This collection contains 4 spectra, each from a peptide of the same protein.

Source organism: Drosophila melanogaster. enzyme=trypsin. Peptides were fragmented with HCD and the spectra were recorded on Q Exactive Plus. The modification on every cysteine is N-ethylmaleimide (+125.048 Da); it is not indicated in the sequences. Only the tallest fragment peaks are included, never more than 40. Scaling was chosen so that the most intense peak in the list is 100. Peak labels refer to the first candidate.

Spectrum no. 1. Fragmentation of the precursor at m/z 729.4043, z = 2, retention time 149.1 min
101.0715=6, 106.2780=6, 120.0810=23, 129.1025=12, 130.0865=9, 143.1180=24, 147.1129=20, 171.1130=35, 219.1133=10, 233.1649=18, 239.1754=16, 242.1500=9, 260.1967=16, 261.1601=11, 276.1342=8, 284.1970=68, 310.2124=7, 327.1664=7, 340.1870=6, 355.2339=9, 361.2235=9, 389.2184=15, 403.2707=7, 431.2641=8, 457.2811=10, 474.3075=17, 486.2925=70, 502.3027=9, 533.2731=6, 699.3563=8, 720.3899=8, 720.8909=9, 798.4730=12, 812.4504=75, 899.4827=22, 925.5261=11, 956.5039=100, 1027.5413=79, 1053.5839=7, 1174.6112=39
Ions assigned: y1 at 147.1129 | y2 at 260.1967 | y4 at 486.2925 | y7 at 812.4504 | y8 at 899.4827 | y9 at 956.5039 | y10 at 1027.5413 | y11 at 1174.6112 | b2 at 171.1130 | b3 at 284.1970 | b4 at 431.2641 | b5 at 502.3027 | y1-H2O at 129.1025 | y1-NH3 at 130.0865 | a2 at 143.1180 | a4 at 403.2707 | a5 at 474.3075 | parent-NH3(2+) at 720.8909 | internal FA at 219.1133 | internal LF-CO at 233.1649 | internal LF at 261.1601 | internal FAG at 276.1342 | internal PTQ at 327.1664 | internal PEL at 340.1870 | internal LFAG at 389.2184 | imm Q at 101.0715 | imm F at 120.0810
Peptide: GLLFAGSPTQPELK (confidence 99%)

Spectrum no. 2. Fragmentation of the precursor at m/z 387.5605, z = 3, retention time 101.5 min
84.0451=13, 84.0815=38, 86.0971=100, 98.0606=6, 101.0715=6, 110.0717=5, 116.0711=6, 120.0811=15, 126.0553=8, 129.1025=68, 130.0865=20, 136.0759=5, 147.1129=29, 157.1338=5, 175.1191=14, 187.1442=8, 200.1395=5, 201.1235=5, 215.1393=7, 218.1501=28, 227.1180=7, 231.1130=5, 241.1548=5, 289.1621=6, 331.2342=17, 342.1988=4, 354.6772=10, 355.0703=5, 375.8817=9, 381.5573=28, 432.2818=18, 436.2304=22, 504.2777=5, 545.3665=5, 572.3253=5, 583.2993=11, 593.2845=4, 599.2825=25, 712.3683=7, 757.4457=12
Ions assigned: y1 at 147.1129 | y2 at 218.1501 | y3 at 331.2342 | y4 at 432.2818 | y5 at 545.3665 | y7 at 757.4457 | y1-H2O at 129.1025 | y1-NH3 at 130.0865 | y2-H2O at 200.1395 | y2-NH3 at 201.1235 | b5-NH3 at 599.2825 | b6-NH3 at 712.3683 | a1 at 101.0715 | parent-H2O(3+) at 381.5573 | internal LT-CO at 187.1442 | internal LT at 215.1393 | imm Q-NH3 at 84.0451 | imm K-NH3 at 84.0815 | imm L/I at 86.0971 | imm F at 120.0811
Peptide: QFKPDLTLAK (confidence 99%)

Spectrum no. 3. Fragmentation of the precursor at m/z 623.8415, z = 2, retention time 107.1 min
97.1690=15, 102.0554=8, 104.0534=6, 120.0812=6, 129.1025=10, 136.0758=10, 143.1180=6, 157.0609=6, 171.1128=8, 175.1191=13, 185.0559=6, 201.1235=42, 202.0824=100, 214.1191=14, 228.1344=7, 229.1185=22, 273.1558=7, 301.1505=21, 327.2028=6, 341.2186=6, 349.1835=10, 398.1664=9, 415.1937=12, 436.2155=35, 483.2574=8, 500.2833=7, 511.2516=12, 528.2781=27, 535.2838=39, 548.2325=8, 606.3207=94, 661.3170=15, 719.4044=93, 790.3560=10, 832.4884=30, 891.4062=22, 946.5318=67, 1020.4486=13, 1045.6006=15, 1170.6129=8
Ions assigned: y1 at 175.1191 | y3 at 349.1835 | y4 at 436.2155 | y5 at 535.2838 | y6 at 606.3207 | y7 at 719.4044 | y8 at 832.4884 | y9 at 946.5318 | y10 at 1045.6006 | b2 at 202.0824 | b3 at 301.1505 | b4 at 415.1937 | b5 at 528.2781 | b2-NH3 at 185.0559 | b4-NH3 at 398.1664 | b5-NH3 at 511.2516 | a3 at 273.1558 | a5 at 500.2833 | internal AV-CO at 143.1180 | internal AV at 171.1128 | internal NV at 214.1191 | internal NL at 228.1344 | internal VNL at 327.2028 | internal NLL at 341.2186
Peptide: SNVNLLAVSSSR (confidence 99%)
Probable second peptide in the scan: DLETELDEER, charge 2, m/z 624.78; its peaks: b2 at 229.1185 | y4 at 548.2325 | y5 at 661.3170 | y6 at 790.3560 | y7 at 891.4062 | y8 at 1020.4486

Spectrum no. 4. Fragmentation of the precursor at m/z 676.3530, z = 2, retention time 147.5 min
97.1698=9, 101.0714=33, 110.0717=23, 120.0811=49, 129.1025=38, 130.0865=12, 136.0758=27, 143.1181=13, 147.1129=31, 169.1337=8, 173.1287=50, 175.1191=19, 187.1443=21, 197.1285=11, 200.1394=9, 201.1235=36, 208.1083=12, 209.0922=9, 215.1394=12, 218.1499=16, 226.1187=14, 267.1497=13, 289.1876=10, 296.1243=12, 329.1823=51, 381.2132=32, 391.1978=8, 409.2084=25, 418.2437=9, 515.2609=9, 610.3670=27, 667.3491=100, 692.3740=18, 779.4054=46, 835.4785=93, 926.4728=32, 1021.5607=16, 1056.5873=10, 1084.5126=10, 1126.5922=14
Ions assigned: y1 at 147.1129 | y2 at 218.1499 | y3 at 289.1876 | y8 at 692.3740 | y9 at 779.4054 | y10 at 926.4728 | y12 at 1126.5922 | b2 at 226.1187 | y1-H2O at 129.1025 | y1-NH3 at 130.0865 | y2-H2O at 200.1394 | y2-NH3 at 201.1235 | b2-H2O at 208.1083 | b2-NH3 at 209.0922 | b3-NH3 at 296.1243 | b4-NH3 at 409.2084 | a1 at 101.0714 | parent-H2O(2+) at 667.3491 | imm F at 120.0811
Peptide: QPSLFSGFGAAAAK (confidence 99%)
Probable second peptide in the scan: SIQWPQPPLAGR, charge 2, m/z 675.37; its peaks: y1 at 175.1191 | b3 at 329.1823 | b4 at 515.2609 | y6 at 610.3670 | y8 at 835.4785 | y9 at 1021.5607

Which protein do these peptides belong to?
Nuclear pore complex protein Nup214 (Nup214, Q9W1X4).